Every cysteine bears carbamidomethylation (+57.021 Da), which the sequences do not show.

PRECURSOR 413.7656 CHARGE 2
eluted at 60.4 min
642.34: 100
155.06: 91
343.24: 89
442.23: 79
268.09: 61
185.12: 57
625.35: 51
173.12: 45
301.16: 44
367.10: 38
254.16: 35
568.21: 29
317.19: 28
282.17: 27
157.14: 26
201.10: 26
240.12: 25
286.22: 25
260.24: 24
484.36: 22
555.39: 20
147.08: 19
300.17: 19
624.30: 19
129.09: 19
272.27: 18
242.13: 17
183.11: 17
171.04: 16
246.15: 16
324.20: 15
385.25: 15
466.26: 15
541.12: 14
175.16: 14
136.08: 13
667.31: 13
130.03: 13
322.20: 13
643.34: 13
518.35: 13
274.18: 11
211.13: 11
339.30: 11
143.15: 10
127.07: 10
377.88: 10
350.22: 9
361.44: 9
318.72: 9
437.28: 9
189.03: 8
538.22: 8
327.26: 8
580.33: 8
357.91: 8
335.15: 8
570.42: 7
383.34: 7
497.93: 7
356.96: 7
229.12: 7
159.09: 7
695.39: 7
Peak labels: y1 +R (175.16), y2 +A (246.15), y3 +P (343.24), y4 +V (442.23), y5 +I (555.39), y6 +S (642.34), b2 +IA (185.12), b3 +S (272.27), b4 +I (385.25), b5 +V (484.36), y2-NH3 (229.12), y7-H2O (695.39), b3-H2O (254.16), b5-H2O (466.26), a2 or y1-H2O (157.14), y6 M+1 (643.34)
Assignment: IASIVPAR
Certainty: 99%
Not ruled out: none found
Formula: C37H67N11O10
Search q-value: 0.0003

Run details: Sample origin: Leishmania donovani. Proteolysis was carried out with trypsin. Which instrument? LTQ Orbitrap Velos. MS2 resolution: low (0.5 m/z tolerance).